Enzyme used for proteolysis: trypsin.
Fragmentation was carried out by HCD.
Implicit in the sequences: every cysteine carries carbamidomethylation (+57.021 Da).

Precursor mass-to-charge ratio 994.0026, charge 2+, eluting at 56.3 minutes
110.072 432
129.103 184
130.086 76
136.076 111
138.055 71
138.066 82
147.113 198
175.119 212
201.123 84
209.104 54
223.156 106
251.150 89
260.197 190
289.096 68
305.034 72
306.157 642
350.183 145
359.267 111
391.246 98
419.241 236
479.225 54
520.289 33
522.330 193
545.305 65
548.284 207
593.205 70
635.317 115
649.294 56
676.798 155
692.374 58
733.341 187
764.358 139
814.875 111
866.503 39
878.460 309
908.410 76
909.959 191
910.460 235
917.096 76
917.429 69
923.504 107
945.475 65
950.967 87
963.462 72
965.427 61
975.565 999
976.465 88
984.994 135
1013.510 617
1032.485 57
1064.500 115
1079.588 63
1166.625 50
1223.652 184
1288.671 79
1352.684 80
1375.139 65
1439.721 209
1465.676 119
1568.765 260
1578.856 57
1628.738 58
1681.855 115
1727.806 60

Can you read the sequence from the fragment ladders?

The precursor ion (m/z 994.0026, charge 2+) has a neutral mass of 1985.991 Da.

y ladder, starting at 19.018 for water plus a proton, read from the C-terminus:
y1 147.113: +128.095 = K
y2 260.197: +113.084 = L/I
y3 359.267: +99.070 = V
y4 522.330: +163.063 = Y
y 923.504: +401.174 = a gap of unknown composition
y 1079.588: +156.084 = tentatively R, or G + V, order unknown
y 1166.625: +87.037 = S
y 1223.652: +57.027 = G
y 1352.684: +129.032 = E
y 1439.721: +87.037 = S
y 1568.765: +129.044 = E
y 1681.855: +113.090 = L/I
What remains between the final y ion and the whole peptide (MH+)? 305.14 = a gap of unknown composition

b series, read from the N-terminus, beginning at a proton (1.007):
b 306.157: +305.150 = a gap of unknown composition
b 419.241: +113.084 = L/I
b 548.284: +129.043 = E
b 635.317: +87.033 = S
b 764.358: +129.041 = E
b 908.410: +144.052 = tentatively G + S, order unknown
b 965.427: +57.017 = G
b 1064.500: +99.073 = V
b 1465.676: +401.176 = a gap of unknown composition
b 1628.738: +163.062 = Y
b 1727.806: +99.068 = V
From the last b ion up to MH+ less water: 241.18 = tentatively K + L/I, order unknown

What the steps support is [gap 305.150]LESEGSGV[gap 401.176]YVLK; they leave the rest open. Read L as L or I.

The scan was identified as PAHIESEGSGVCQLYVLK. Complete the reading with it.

305.150 = PAH (calculated 305.149)
401.176 = C[Carbamidomethyl]QL (calculated 401.173)
Calculated mass 1985.988 Da; observed 1985.991 Da.

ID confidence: almost certain
Peaks accounted for: 110.072 [imm H]; 129.103 [y1-H2O]; 130.086 [y1-NH3]; 136.076 [imm Y]; 147.113 [y1]; 209.104 [int(AH)]; 223.156 [int(HI-CO)]; 251.150 [int(HI)]; 260.197 [y2]; 289.096 [int(CQ)]; 306.157 [b3]; 359.267 [y3]; 391.246 [a4]; 419.241 [b4]; 520.289 [a5]; 522.330 [y4]; 548.284 [b5]; 635.317 [b6]; 676.798 [b13(2+)]; 733.341 [b14(2+)]; 764.358 [b7]; 814.875 [b15(2+)]; 908.410 [b9]; 909.959 [y16(2+)]; 910.460 [y16(2+)+i]; 923.504 [y7]; 945.475 [y17(2+)]; 965.427 [b10]; 984.994 [parent-H2O(2+)]; 1064.500 [b11]; 1079.588 [y9]; 1166.625 [y10]; 1223.652 [y11]; 1352.684 [y12]; 1439.721 [y13]; 1465.676 [b14]; 1568.765 [y14]; 1628.738 [b15]; 1681.855 [y15]; 1727.806 [b16]